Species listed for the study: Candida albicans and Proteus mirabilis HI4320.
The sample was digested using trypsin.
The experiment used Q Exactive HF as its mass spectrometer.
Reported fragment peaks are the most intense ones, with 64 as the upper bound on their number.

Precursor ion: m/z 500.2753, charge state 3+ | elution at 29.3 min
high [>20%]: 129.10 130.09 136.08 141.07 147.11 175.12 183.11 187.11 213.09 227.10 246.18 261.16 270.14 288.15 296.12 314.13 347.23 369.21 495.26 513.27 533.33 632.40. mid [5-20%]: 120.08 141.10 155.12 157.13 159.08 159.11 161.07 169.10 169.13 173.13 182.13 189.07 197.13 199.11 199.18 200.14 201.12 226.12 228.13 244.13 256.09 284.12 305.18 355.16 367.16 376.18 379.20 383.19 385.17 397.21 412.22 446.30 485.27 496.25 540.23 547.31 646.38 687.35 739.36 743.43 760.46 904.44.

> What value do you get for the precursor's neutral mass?
The neutral mass is 1497.804 Da, from (m/z − 1.00728) × 3.

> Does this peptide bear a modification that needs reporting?
No modification to report.

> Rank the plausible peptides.
KAPDTPEQVSVTVK
Confidence: 99%

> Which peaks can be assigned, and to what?
129.10 [y1-H2O+] | 130.09 [y1-NH3+] | 147.11 [y1+] | 182.13 [b2-H2O+] | 183.11 [b2-NH3+] | 200.14 [b2+] | 246.18 [y2+] | 270.14 [internal SVT-H2O] | 284.12 [internal APD] | 288.15 [internal SVT] | 296.12 [internal PDT-H2O] | 314.13 [internal PDT] | 347.23 [y3+] | 355.16 [internal PEQ] | 385.17 [internal APDT] | 412.22 [b4+] | 446.30 [y4+] | 485.27 [y9-NH3++] | 495.26 [b5-H2O+] | 513.27 [b5+] | 533.33 [y5+] | 540.23 [internal PDTPE] | 632.40 [y6+] | 739.36 [b7+] | 743.43 [y7-NH3+] | 760.46 [y7+]

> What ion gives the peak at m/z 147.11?
At m/z 147.11 the ion is y1+, which denotes the last residue (K), charge 1+.

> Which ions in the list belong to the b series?
b2, b4, b5 and b7.